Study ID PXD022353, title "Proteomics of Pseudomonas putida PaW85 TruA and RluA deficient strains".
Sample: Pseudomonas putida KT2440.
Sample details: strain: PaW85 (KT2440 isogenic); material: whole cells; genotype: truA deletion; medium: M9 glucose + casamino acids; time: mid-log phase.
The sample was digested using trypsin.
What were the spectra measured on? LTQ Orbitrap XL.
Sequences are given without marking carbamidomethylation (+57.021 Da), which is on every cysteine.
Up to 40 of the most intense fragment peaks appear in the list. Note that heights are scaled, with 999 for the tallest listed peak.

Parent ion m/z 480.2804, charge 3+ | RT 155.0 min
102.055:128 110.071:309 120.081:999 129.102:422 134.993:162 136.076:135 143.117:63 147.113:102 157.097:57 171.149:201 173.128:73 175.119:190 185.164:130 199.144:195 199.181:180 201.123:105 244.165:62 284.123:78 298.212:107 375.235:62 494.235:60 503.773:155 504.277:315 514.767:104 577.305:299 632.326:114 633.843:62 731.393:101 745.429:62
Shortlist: {"VVVLPADLQETVR": 0.99}
Mods: none
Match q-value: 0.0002
Protein: SPFH domain/Band 7 family protein (PP_4834, Q88DJ1)
Position in protein: 264-276
Taxon: Pseudomonas putida
Ion assignments:
m/z 102.055: immonium E
m/z 171.149: a2
m/z 175.119: y1
m/z 199.144: b2
m/z 284.123: internal PAD
m/z 298.212: b3
m/z 375.235: y3
m/z 504.277: y4
m/z 514.767: y9^2